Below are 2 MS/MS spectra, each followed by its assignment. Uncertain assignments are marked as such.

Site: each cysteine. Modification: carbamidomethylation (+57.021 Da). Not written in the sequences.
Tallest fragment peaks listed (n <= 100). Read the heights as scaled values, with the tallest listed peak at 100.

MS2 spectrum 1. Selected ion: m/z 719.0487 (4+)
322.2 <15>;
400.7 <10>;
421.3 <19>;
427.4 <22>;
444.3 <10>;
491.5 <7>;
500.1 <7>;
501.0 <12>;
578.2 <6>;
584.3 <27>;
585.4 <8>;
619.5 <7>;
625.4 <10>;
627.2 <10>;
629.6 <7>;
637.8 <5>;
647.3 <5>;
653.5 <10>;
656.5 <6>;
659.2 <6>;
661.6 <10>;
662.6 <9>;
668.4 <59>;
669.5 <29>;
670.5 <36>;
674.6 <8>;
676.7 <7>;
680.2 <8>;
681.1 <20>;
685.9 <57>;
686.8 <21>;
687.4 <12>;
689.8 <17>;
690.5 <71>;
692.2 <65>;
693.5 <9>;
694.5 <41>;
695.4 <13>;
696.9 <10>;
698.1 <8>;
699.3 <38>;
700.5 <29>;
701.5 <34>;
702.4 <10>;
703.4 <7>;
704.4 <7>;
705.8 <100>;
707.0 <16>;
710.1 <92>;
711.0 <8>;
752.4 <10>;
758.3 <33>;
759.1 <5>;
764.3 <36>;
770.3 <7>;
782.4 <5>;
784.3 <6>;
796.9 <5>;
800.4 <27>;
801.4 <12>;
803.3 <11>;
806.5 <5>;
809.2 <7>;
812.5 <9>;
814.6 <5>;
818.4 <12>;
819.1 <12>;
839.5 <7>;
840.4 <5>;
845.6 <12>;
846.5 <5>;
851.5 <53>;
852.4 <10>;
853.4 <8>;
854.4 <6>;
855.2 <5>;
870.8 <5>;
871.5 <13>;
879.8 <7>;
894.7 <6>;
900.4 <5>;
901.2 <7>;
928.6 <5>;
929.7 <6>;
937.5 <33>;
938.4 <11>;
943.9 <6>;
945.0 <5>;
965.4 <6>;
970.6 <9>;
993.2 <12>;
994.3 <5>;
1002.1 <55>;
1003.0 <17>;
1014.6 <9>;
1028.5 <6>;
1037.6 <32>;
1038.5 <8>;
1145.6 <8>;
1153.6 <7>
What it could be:
  RSPQGSSES(ph)TSSDKEDDEATDYVFR | 0.40
  RS(ph)PQGSSESTSSDKEDDEATDYVFR | 0.20
  RSPQGSSEST(ph)SSDKEDDEATDYVFR | 0.10
  RSPQGSSESTS(ph)SDKEDDEATDYVFR | 0.10
Too few site-determining ions to place the modification firmly.
Annotation, assuming the first: 322.2 -> y2; 400.7 -> y6++; 421.3 -> y3; 584.3 -> y4; 585.4 -> y4 M+1; 668.4 -> b18+++; 692.2 -> b19+++; 694.5 -> prec-H3PO4++++; 699.3 -> y5; 758.3 -> b14++; 764.3 -> b21+++; 782.4 -> y6-H2O; 800.4 -> y6; 801.4 -> y6 M+1; 845.6 -> y14++; 851.5 -> b23+++; 871.5 -> y7; 937.5 -> b17++; 1002.1 -> b18++; 1037.6 -> b19++; 1145.6 -> b21++

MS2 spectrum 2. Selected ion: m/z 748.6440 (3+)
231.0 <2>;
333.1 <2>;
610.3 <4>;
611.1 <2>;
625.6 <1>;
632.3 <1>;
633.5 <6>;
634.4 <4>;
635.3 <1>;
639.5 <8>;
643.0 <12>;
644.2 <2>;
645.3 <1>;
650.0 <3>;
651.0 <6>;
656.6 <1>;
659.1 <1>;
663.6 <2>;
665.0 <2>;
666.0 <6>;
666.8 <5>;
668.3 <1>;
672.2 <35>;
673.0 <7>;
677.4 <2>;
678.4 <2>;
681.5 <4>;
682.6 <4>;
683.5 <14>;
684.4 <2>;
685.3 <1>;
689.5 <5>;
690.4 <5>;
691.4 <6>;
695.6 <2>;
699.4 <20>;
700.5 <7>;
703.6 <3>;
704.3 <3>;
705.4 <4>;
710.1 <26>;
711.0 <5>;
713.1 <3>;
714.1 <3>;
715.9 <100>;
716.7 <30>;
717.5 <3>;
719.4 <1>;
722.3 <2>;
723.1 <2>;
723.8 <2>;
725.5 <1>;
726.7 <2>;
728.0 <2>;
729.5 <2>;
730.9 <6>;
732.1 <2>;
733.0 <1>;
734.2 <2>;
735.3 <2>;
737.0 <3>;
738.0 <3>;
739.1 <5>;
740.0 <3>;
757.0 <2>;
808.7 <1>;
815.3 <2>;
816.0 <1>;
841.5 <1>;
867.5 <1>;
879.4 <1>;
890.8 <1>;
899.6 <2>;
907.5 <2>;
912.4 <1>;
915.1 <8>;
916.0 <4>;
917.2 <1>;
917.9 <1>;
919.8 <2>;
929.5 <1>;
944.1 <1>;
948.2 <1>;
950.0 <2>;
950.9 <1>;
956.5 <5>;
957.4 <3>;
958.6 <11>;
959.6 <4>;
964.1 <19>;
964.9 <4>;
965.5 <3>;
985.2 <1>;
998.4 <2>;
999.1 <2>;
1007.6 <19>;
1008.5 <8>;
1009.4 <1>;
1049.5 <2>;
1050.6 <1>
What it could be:
  TESPAEGKEQEEKS(ph)GEDGEK | 0.80
  TES(ph)PAEGKEQEEKSGEDGEK | 0.15
Too few site-determining ions to place the modification firmly.
Annotation, assuming the first: 333.1 -> y3; 639.5 -> y18-H3PO4+++; 643.0 -> y17+++; 672.2 -> b7 or y18+++; 715.9 -> prec-H3PO4+++; 722.3 -> b13++; 907.5 -> b17-H3PO4++; 956.5 -> b17++; 958.6 -> y18-H3PO4++; 964.1 -> y17++; 1007.6 -> y18++

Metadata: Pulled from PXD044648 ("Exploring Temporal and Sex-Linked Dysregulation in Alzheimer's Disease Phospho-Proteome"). The biological source of the sample is Mus musculus. Hippocampus lysed in 2% SDS with protease/phosphatase inhibitors, FASP digestion with LysC/trypsin, C18 desalting, TiO2 phosphopeptide enrichment; 300 ng injected, randomized; NanoAcquity UPLC with Orbitrap Elite LC-MS/MS. Proteins were subjected to digestion with trypsin. Data were collected with CID fragmentation on LTQ Orbitrap Elite. MS2 resolution: low (0.5 m/z tolerance).